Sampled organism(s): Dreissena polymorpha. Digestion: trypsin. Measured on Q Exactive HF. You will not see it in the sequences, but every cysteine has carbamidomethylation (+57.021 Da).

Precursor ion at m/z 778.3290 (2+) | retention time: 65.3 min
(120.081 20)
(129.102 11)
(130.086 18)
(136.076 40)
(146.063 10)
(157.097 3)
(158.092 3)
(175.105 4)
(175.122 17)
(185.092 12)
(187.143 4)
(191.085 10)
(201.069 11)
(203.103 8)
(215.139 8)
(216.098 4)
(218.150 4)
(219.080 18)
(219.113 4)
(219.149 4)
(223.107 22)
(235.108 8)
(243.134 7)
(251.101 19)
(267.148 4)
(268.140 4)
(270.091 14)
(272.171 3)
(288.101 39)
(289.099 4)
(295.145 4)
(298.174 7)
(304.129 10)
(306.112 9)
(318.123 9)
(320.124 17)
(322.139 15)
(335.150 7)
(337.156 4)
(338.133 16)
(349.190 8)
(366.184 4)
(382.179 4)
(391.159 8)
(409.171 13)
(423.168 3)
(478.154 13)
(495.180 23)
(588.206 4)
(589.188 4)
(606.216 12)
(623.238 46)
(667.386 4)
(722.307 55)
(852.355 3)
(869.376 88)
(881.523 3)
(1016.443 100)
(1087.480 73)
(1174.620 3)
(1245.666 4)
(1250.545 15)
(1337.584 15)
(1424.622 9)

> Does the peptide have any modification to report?
No, none.

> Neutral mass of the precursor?
M = (m/z − 1.00728) × 2 = 1554.643 Da.

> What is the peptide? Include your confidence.
MSSYAFFVQCCR
Probability correct: 99%
Could also be: n/a

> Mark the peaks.
- 1016.44: y7
- 869.38: y6
- 1087.48: y8
- 722.31: y5
- 623.24: y4
- 136.08: imm. Y
- 288.10: b3-H2O
- 495.18: y3
- 223.11: int SY-CO
- 120.08: imm. F
- 251.10: int SY
- 219.08: b2
- 320.12: int SSY-H2O
- 175.12: y1
- 338.13: int SSY
- 1250.55: y9
- 1337.58: y10
- 322.14: int SYA
- 478.15: y3-NH3
- 409.17: int SSYA
- 606.22: y4-NH3
- 201.07: b2-H2O
- 191.09: a2
- 304.13: int SYA-H2O
- 306.11: b3
- 318.12: y2-NH3
- 235.11: int YA
- 335.15: y2
- 382.18: int YAF
- 289.10: int QC
- 295.15: int FF
- 219.11: int AF
- 366.18: int AFF
- 267.15: int FF-CO
- 852.36: y6-NH3
- 158.09: y1-NH3

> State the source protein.
HMG box domain-containing protein (DPMN_112028, A0A9D4QPJ6), residues 12 to 23.

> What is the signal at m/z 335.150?
What appears at m/z 335.150 is y2, namely the last 2 residues (CR), charge 1+.